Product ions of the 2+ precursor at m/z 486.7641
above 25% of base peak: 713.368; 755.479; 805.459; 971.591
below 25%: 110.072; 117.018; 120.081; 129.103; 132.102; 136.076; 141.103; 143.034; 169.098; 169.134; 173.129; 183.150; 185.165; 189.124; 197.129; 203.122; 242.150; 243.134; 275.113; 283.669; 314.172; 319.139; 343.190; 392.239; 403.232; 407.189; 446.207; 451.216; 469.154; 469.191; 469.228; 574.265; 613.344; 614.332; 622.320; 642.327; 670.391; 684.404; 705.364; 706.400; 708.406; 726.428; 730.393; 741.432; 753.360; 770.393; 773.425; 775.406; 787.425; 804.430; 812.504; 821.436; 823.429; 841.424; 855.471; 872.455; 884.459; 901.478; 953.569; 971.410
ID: APVKDMAQL (confidence 0.99)
Formula: C42H73N11O13S
Monoisotopic mass: 971.5110 Da
Error: +2.7 ppm
Intensity explained: 27%
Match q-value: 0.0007
Protein: Microtubule-associated protein 4 (MAP4, P27816)
Residues: 473-481
Protein's organism: Homo sapiens
Precursor neutral mass: 971.514 Da
Stretches of unproven order: K4-M6
Peaks accounted for:
y1	132.102
a2	141.103
b2	169.098
y2-18	242.150
y2-17	243.134
y3-17	314.172
int(KDMA)	446.207
a6	614.332
b6	642.327
y6	705.364
b7	713.368
y7	804.430
b8	841.424
y8-17	884.459
y8	901.478

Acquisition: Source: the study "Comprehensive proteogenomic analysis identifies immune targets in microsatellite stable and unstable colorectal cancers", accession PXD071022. The origin of the sample is Homo sapiens. The sample: material: primary tumor tissue (colon); clinical group: colorectal adenocarcinoma; extract: HLA class I peptides (W6/32 immunoprecipitation). Protease treatment was omitted before the peptides were measured. Tandem mass spectra were obtained on Orbitrap Ascend.